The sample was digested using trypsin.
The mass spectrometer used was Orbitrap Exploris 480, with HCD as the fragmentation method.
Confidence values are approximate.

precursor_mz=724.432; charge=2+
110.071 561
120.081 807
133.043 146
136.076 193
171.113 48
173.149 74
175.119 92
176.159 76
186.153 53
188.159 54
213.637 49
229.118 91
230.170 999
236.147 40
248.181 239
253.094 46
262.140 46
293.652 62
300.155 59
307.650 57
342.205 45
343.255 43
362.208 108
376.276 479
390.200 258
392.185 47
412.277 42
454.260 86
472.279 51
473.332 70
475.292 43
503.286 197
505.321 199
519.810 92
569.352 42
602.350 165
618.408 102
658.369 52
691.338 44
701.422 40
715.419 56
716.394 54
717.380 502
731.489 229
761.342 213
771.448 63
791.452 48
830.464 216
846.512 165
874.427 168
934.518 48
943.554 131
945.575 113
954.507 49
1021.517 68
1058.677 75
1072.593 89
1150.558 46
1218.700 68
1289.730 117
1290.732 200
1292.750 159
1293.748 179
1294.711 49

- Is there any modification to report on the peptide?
  Yes, namely a TMT 6/10/11-plex tag on the N-terminus, carbamidomethylation on C1, deamidation on N4 and a TMT 6/10/11-plex tag on K8.

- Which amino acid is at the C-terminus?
  The residue is lysine (K).

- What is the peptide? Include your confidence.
  (tmt)-C(cam)LVN(deam)LIEK(tmt)
Conf.: 99%

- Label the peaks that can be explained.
  C(cam) immonium (133.043) | cleaved tag (230.170) | internal N(deam)LI (342.205) | a1 (362.208) | y1 (376.276) | b1 (390.200) | a2 (475.292) | b2 (503.286) | y2 (505.321) | b3 (602.350) | y3 (618.408) | parent-H2O 2+ (715.419) | b4 (717.380) | y4 (731.489) | b5 (830.464) | y5 (846.512) | b6 (943.554) | y6 (945.575) | y7 (1058.677) | b7 (1072.593)